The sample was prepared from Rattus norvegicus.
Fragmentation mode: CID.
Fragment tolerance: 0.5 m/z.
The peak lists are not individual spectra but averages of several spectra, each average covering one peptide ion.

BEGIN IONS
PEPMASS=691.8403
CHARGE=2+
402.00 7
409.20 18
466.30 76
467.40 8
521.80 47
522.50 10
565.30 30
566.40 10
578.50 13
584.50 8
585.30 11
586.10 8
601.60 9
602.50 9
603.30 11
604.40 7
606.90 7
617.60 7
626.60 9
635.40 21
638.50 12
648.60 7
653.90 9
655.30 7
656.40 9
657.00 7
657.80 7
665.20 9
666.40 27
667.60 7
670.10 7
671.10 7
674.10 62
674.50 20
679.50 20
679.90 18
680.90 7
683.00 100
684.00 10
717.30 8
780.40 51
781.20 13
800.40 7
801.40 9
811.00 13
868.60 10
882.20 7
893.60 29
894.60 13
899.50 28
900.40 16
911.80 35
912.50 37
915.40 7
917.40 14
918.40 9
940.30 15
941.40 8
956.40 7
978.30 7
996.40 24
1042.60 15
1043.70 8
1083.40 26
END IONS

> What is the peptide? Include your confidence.
* LGESCINTVGSFR 0.99

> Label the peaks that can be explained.
409.20: y3 +SFR | 466.30: y4 +G | 565.30: y5 +V | 666.40: y6 +T | 780.40: y7 +N | 893.60: y8 +I | 996.40: y9 +C | 1083.40: y10 +S | 606.90: y11²⁺ +E | 635.40: y12²⁺ +G | 603.30: b6 | 717.30: b7 +N | 917.40: b9 +TV | 585.30: b6-H2O | 800.40: b8-H2O | 801.40: b8-NH3 | 899.50: b9-H2O | 956.40: b10-H2O | 683.00: precursor-H2O²⁺ | 467.40: y4+i | 566.40: y5+i | 667.60: y6+i | 894.60: y8+i | 918.40: b9+i

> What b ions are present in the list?
b6, b7 and b9.